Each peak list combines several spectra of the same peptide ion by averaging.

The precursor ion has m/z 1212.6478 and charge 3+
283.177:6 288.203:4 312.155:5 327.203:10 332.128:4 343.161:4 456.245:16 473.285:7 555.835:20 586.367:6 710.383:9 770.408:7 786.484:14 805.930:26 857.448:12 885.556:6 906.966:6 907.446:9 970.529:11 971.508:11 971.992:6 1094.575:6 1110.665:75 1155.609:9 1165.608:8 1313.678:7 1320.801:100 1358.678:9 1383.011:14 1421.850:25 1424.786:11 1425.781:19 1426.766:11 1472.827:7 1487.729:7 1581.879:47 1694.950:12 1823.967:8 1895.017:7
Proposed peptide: LNVEPGKLNEAFINAMAEIC[Carbamidomethyl]TPLPGAVSLLNAIR
Confidence: confident, 99%
Other possibilities: none
PTMs: carbamidomethylation on C20
Formula: C161H267N43O48S2
Calculated mass: 3634.9215 Da
Matched intensity: 77%
Cleavages seen: 19 of 33
Protein: Pyrimidine 5'-nucleotidase YjjG (yjjG, P0A8Y1)
Species: Escherichia coli
Residues the ladder does not order: L1-V3, P5-E10, F12-I13, P22-L23, P24-A26, S28-L29, N31-A32, I33-R34
Fragment annotation: 283.177 = internal PGK, 288.203 = y2, 327.203 = b3, 332.128 = internal MAE, 343.161 = internal NVE, 456.245 = b4, 473.285 = y4, 555.835 = y11^2+, 586.367 = y5, 770.408 = b14^2+, 786.484 = y7, 805.930 = b15^2+, 885.556 = y8, 906.966 = b17^2+, 1094.575 = b10, 1110.665 = y11, 1165.608 = b11, 1320.801 = y13, 1421.850 = y14, 1425.781 = b13, 1426.766 = b13 isotope, 1581.879 = y15, 1694.950 = y16, 1895.017 = y18

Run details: Sampled organism(s): Escherichia coli. Method used for fragmentation: HCD.